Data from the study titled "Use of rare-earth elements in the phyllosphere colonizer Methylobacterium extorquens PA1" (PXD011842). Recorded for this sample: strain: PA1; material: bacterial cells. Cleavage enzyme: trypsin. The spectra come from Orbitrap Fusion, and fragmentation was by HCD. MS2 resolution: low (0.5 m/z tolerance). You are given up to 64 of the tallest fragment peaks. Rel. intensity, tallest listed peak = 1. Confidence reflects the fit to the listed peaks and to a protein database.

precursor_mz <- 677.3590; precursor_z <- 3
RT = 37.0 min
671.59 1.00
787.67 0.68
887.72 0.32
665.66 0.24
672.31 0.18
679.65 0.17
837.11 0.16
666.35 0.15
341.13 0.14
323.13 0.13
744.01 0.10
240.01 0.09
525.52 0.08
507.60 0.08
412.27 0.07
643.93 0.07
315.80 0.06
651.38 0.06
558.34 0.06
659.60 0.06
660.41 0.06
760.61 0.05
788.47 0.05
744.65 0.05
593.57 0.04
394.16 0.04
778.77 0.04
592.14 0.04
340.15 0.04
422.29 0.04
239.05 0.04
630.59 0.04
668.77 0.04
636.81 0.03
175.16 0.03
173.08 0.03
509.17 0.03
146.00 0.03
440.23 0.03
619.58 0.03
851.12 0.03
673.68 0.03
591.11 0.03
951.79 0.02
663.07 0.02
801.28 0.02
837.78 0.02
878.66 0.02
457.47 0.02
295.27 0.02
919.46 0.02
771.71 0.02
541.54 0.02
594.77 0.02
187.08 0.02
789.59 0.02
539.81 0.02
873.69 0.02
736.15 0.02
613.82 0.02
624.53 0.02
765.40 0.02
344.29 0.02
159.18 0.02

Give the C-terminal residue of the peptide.
That is arginine (R).

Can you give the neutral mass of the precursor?
In daltons, 2029.055, from (m/z − 1.00728) × 3.

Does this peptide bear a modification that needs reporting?
Modifications to report: none.

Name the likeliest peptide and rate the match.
{"QQTVSEATAQKIDAEVRR": 0.99}

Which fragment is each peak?
175.16 (y1) | 240.01 (b2-NH3) | 340.15 (b3-H2O) | 341.13 (b3-NH3) | 412.27 (y3-H2O) | 440.23 (b4-NH3) | 525.52 (y14^3) | 593.57 (y10^2) | 671.59 (p-H2O^3) | 679.65 (y12^2) | 744.01 (y13^2) | 787.67 (y14^2) | 837.11 (y15^2) | 887.72 (y16^2)

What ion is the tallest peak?
Ion p-H2O^3 is the peak at m/z 671.59: the whole peptide after loss of water.

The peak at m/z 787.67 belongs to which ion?
The peak at m/z 787.67 comes from y14^2, that is, the last 14 residues (SEATAQKIDAEVRR), charge 2+.

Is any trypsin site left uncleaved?
The missed-cleavage count is 2, with no cut after K11 and R17.

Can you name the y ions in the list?
y1, y10, y12, y13, y14, y15 and y16.